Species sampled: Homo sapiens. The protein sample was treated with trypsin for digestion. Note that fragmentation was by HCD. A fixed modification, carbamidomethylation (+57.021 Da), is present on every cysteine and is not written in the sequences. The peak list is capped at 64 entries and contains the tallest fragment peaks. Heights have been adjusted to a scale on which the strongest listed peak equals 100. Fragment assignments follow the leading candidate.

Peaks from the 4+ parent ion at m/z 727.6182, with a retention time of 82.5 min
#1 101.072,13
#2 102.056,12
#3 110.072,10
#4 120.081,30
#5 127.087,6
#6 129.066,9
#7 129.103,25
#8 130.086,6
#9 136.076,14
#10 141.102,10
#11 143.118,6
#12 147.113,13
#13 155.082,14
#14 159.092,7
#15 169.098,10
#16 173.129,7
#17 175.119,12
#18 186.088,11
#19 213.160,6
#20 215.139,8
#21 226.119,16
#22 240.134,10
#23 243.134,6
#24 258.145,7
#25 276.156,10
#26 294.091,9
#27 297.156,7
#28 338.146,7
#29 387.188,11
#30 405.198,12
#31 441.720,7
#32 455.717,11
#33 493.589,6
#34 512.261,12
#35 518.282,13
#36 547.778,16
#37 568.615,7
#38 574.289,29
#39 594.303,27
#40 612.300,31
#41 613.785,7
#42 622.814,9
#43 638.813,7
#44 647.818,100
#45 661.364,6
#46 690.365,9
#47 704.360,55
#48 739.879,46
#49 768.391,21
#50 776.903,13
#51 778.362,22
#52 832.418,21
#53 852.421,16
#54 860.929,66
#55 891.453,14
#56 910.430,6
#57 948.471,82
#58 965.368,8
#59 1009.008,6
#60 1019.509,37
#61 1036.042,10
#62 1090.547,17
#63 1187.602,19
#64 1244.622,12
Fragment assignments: b(13)^2 = 647.818, y(8) = 948.471, b(18)^2 = 860.929, b(14)^2 = 704.360, b(15)^2 = 739.879, y(9) = 1019.509, b(12)^2 = 612.300, b(18)^3 = 574.289, y(11)^2 = 594.303, y(1)-H2O = 129.103, y(6) = 778.362, b(16)^2 = 768.391, b(17)^2 = 832.418, y(11) = 1187.602, y(10) = 1090.547, int. GPA = 226.119, b(18)-NH3^2 = 852.421, b(11)^2 = 547.778, int. GP = 155.082, y(7) = 891.453, y(1) = 147.113, immonium Q = 101.072, y(4) = 518.282, y(3) = 405.198, y(12) = 1244.622, immonium E = 102.056, b(10)^2 = 512.261, b(9)^2 = 455.717, b(8)^2 = 387.188, int. GQ = 186.088, immonium H = 110.072, int. PA = 169.098, int. PAA = 240.134, int. PA-CO = 141.102, y(2) = 276.156, y(12)^2 = 622.814, int. AG = 129.066, int. LE-CO = 215.139, y(2)-H2O = 258.145, int. GPAA = 297.156, b(13)-H2O^2 = 638.813, b(3) = 338.146, y(1)-NH3 = 130.086, b(15)^3 = 493.589, b(9) = 910.430, b(22)^2 = 1009.008, int. LE = 243.134, int. GP-CO = 127.087
First choice: AEHHGLAGHLAEALAGQGPAAGLEMLEEK
Conf.: very high
Competing matches: none
Formula: C125H199N37O41S | Theoretical neutral mass: 2906.4345 Da | Mass error: +3.2 ppm | Intensity explained: 85% | Bonds covered: 21 of 28 | From protein: Kinesin light chain 3 (KLC3, Q6P597) | Residues: 39-67 | Residues the ladder does not order: A1-H3, H4-G8, E24-M25